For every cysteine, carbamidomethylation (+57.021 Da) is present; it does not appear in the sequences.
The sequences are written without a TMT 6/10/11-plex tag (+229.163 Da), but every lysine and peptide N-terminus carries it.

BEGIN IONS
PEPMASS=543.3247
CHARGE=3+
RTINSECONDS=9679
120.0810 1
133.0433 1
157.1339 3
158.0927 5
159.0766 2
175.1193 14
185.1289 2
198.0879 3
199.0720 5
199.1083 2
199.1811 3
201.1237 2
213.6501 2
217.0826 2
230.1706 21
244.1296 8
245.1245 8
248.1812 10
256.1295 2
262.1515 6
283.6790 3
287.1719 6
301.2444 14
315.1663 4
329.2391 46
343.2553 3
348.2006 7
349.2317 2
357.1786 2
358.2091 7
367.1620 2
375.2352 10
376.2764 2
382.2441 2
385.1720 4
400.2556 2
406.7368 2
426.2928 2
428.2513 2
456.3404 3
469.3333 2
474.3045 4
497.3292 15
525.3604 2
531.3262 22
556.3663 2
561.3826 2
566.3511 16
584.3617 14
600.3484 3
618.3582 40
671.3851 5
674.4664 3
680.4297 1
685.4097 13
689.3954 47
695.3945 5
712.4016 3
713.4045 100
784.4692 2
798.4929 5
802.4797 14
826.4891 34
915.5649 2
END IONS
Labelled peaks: y1 +R at 175.1193, y2 +S at 262.1515, y3 +L at 375.2352, y4 +V at 474.3045, y5 +G at 531.3262, y6 +S at 618.3582, y7 +A at 689.3954, y8 +L at 802.4797, y9 +L at 915.5649, b1 +V at 329.2391, b2 +P at 426.2928, b3 +A at 497.3292, b4 +S at 584.3617, b5 +E at 713.4045, b6 +L at 826.4891, y1-NH3 at 158.0927, y2-NH3 at 245.1245, y3-NH3 at 358.2091, y6-H2O at 600.3484, y7-H2O at 671.3851, y8-H2O at 784.4692, b4-H2O at 566.3511, b5-H2O at 695.3945, a1 at 301.2444, a3 at 469.3333, a4 at 556.3663, a5 at 685.4097, a6 at 798.4929, internal-LA-CO at 157.1339, internal-AS at 159.0766, internal-LA at 185.1289, internal-SE-H2O at 199.0720, internal-LS at 201.1237, internal-SE at 217.0826, internal-SGV at 244.1296, internal-PAS at 256.1295, internal-ASGV at 315.1663, internal-PASE at 385.1720, tag ion at 230.1706
Shortlist:
* VPASELLASGVLSR	0.99
Chemical formula: C69[13C]4H127N18[15N]O22
Precursor error: +0.9 ppm
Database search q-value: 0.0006
From protein: Plectin (PLEC, Q15149)
Residues: 3449-3462
Organism: Homo sapiens
Neutral mass: 1626.952 Da
Cleavage: one end was not made by the enzyme

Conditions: organism=Homo sapiens. Sample details: material: lung tissue; clinical group: never-smoker lung adenocarcinoma without EGFR or ALK alteration; extract: tryptic peptides, high-pH reversed-phase fraction, global proteome; fraction: 14. The proteins had been digested by trypsin. These are HCD spectra acquired on Q Exactive.